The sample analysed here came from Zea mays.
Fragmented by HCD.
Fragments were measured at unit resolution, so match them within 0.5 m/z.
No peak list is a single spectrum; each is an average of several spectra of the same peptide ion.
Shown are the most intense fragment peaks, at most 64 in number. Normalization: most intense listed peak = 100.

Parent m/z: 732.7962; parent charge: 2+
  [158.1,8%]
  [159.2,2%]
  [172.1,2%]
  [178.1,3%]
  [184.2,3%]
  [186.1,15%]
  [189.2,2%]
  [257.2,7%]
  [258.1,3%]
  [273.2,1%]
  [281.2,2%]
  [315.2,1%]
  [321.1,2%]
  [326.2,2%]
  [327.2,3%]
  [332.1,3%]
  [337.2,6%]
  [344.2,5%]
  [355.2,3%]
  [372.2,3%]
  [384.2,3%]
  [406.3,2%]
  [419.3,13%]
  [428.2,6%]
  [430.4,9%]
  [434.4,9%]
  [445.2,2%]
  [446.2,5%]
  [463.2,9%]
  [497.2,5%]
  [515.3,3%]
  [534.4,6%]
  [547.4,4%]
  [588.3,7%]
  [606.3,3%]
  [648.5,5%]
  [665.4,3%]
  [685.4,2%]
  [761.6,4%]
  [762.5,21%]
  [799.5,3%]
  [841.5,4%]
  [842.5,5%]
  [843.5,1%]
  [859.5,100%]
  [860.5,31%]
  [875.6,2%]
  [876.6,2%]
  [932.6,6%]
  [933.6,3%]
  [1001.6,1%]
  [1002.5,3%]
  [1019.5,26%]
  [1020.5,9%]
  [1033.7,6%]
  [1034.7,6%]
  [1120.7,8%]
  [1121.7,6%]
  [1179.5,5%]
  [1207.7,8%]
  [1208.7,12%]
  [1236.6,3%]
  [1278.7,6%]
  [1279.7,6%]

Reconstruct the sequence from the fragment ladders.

The precursor m/z of 732.7962 at charge 2+ translates to a neutral mass of 1463.578 Da.

The y ions, taken from the C-terminus, build up from water plus a proton (19.018):
y? 419.3: +400.3 = residues not identified by this step
y? 534.4: +115.1 = D
y? 665.4: +131.0 = M
y? 762.5: +97.1 = P
y? 859.5: +97.0 = P
y? 1019.5: +160.0 = perhaps C + G (order unknown)
y? 1179.5: +160.0 = perhaps C + G (order unknown)
y? 1236.6: +57.1 = G
Difference between MH+ and the last y ion: 228.0 = perhaps D + L/I, or E + V, or M + P, or N + N (order unknown)

b ions, from the N-terminus, starting at a proton (1.007):
b? 172.1: +171.1 = perhaps G + N (order unknown)
b? 446.2: +274.1 = tentatively H + H
b? 606.3: +160.1 = perhaps C + G (order unknown)

From b 172.1, y 1236.6 and the neutral mass: 56.9 = G

The steps fix [171.1]GG[160.0][160.1]PPMD[400.3], where a mass stands for residues that they leave open.

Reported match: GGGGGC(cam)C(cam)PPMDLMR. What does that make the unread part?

- GGG: calculated 171.064, observed 171.1
- C(cam): calculated 160.031, observed 160.0
- C(cam): calculated 160.031, observed 160.1
- LMR: calculated 400.226, observed 400.3
The whole peptide comes to 1463.578 Da, against 1463.578 measured.

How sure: 99%
Ions assigned: 419.3 (y3), 534.4 (y4), 665.4 (y5), 762.5 (y6), 859.5 (y7), 430.4 (y7++), 1019.5 (y8), 1179.5 (y9), 1236.6 (y10), 172.1 (b3), 446.2 (b6), 606.3 (b7), 158.1 (y1-NH3), 841.5 (y7-H2O), 842.5 (y7-NH3), 1001.6 (y8-H2O), 1002.5 (y8-NH3), 428.2 (b6-H2O), 588.3 (b7-H2O), 685.4 (b8-H2O), 843.5 (y7-NH3 isotope), 860.5 (y7 isotope), 1020.5 (y8 isotope)